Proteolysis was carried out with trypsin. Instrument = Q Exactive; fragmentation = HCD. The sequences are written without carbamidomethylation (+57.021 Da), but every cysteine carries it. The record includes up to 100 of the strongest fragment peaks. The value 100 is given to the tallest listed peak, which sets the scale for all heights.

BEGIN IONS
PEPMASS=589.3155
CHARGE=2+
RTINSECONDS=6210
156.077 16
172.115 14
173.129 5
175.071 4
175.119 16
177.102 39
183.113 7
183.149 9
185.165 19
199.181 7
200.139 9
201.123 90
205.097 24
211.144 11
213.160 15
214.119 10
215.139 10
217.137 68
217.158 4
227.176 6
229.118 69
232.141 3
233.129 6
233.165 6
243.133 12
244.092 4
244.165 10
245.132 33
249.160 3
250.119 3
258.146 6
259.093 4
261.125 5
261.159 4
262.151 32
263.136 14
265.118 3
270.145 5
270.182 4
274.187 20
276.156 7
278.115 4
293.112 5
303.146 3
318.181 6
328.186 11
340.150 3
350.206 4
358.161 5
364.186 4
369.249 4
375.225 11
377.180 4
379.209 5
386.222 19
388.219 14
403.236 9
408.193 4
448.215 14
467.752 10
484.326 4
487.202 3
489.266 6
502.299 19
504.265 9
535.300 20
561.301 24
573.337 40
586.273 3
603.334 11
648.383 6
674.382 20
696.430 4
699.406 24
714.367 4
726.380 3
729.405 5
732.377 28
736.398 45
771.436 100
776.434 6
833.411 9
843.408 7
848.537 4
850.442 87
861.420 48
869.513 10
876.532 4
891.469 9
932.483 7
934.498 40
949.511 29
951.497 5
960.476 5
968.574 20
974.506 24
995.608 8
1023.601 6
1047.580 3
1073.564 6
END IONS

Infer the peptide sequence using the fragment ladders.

The precursor appears at m/z 589.3155 with charge 2+; its neutral mass is 1176.616 Da.

y series, C-terminal residue first, counted from water plus a proton (19.018):
y1 175.119: +156.101 = R
y2 274.187: +99.068 = V
y4 502.299: +228.112 = a gap (could be D + L/I, or E + V, or M + P, in either order)
y5 573.337: +71.038 = A
y6 736.398: +163.061 = Y
y7 850.442: +114.044 = N
y8 949.511: +99.069 = V
Subtracting the last y ion from MH+: 228.11 = a gap (could be D + L/I, or E + V, or M + P, in either order)

b ladder, read from the N-terminal end, beginning with a proton (1.007):
b2 229.118: +228.111 = a gap (could be D + L/I, or E + V, or M + P, in either order)
b3 328.186: +99.068 = V

These steps get as far as <228.111>VNYA<228.112>VR, leaving the gaps open.

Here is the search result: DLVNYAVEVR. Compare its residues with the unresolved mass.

Gap 228.111 -> DL (228.111)
Gap 228.112 -> VE (228.111)
Its calculated mass is 1176.614 Da, and the precursor gives 1176.616.

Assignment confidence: confident
Marked peaks: [(175.119, "y1"), (201.123, "a2"), (229.118, "b2"), (274.187, "y2"), (328.186, "b3"), (377.180, "internal VNY"), (502.299, "y4"), (573.337, "y5"), (736.398, "y6"), (833.411, "y7-NH3"), (850.442, "y7"), (932.483, "y8-NH3"), (949.511, "y8")]
Likely also present: GFLEEVEVEK (2+, m/z 589.80): b2 205.097, y2 276.156, b3 318.181, y3 375.225, y4 504.265, y5 603.334, y6 732.377, y7 861.420, y8 974.506